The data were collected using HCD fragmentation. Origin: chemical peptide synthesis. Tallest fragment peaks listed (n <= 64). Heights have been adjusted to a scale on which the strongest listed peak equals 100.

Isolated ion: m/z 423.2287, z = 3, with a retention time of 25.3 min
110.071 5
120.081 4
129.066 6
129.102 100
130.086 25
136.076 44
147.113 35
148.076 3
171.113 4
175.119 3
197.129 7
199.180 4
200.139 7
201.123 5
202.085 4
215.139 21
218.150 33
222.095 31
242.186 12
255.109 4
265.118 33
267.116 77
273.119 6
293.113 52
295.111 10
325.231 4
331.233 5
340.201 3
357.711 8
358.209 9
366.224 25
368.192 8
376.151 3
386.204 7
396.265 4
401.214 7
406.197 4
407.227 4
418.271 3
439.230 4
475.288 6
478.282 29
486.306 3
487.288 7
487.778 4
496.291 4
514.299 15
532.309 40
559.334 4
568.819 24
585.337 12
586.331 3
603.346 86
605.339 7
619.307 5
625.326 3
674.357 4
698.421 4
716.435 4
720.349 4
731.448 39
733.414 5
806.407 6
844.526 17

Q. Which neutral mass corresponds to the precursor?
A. 1266.664 Da [(m/z − 1.00728) × 3].

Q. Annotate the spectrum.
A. y(1) +K at 147.113; y(2) +A at 218.150; y(3) +I at 331.233; y(4) +S at 418.271; y(5) +G at 475.288; y(6) +G at 532.309; y(7) +A at 603.346; y(8) +K at 731.448; y(8)++ at 366.224; y(9) +I at 844.526; y(10)++ +E at 487.288; y(11)++ +Y at 568.819; b(2) +MY at 295.111; y(1)-H2O at 129.102; y(1)-NH3 at 130.086; y(2)-H2O at 200.139; y(2)-NH3 at 201.123; y(6)-H2O at 514.299; y(7)-H2O at 585.337; y(8)-NH3++ at 357.711; y(10)-H2O++ at 478.282; a(2) at 267.116; internal-AG at 129.066; internal-IK at 242.186; internal-YE-CO at 265.118; internal-AGGS at 273.119; internal-YE at 293.113; internal-YEI at 406.197; Y immonium at 136.076

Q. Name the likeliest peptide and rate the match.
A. MYEIKAGGSIAK
Confidence in the match: secure, 99%
Other contenders: none

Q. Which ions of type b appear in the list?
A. b2.

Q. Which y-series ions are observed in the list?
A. y1, y2, y3, y4, y5, y6, y7, y8, y9, y10 and y11.

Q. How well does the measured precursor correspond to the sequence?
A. Calculation gives m/z 423.2287, hence an error of 0.0 ppm.